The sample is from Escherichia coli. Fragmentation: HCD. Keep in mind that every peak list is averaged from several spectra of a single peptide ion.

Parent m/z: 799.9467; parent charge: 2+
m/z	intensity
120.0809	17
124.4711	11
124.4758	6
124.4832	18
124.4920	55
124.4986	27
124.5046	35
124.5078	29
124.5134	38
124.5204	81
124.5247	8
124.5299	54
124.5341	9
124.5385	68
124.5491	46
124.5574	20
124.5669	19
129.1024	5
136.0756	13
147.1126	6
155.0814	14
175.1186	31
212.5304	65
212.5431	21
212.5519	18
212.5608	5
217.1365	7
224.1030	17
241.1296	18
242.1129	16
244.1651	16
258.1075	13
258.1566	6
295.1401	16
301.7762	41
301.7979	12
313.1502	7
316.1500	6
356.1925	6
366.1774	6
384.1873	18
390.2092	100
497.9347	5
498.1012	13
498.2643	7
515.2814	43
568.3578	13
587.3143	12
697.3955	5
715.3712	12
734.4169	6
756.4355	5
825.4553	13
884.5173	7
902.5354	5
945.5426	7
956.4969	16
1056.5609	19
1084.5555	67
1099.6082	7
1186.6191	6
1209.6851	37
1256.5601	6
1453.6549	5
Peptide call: TRLEIATVPLDSGAR
Confidence: 0.90
Intensity explained: 16%
Bond coverage: 5 of 14
Protein match: Uncharacterized lipoprotein YeaY (yeaY, P0AA91)
Order not fixed by the main ion series: T1-R2, L3-E4, I5-V8, P9-D11, S12-A14
Matched peaks:
120.0809	17	?
124.4711	11	?
124.4758	6	?
124.4832	18	?
124.4920	55	?
124.4986	27	?
124.5046	35	?
124.5078	29	?
124.5134	38	?
124.5204	81	?
124.5247	8	?
124.5299	54	?
124.5341	9	?
124.5385	68	?
124.5491	46	?
124.5574	20	?
124.5669	19	?
129.1024	5	?
136.0756	13	?
147.1126	6	?
155.0814	14	?
175.1186	31	y1
212.5304	65	?
212.5431	21	?
212.5519	18	?
212.5608	5	?
217.1365	7	?
224.1030	17	?
241.1296	18	b2-NH3
242.1129	16	?
244.1651	16	?
258.1075	13	?
258.1566	6	b2
295.1401	16	?
301.7762	41	?
301.7979	12	?
313.1502	7	?
316.1500	6	?
356.1925	6	?
366.1774	6	?
384.1873	18	?
390.2092	100	y4
497.9347	5	?
498.1012	13	?
498.2643	7	?
515.2814	43	?
568.3578	13	?
587.3143	12	?
697.3955	5	?
715.3712	12	y7
734.4169	6	?
756.4355	5	?
825.4553	13	?
884.5173	7	b8
902.5354	5	?
945.5426	7	?
956.4969	16	?
1056.5609	19	?
1084.5555	67	?
1099.6082	7	y11
1186.6191	6	?
1209.6851	37	b11
1256.5601	6	?
1453.6549	5	?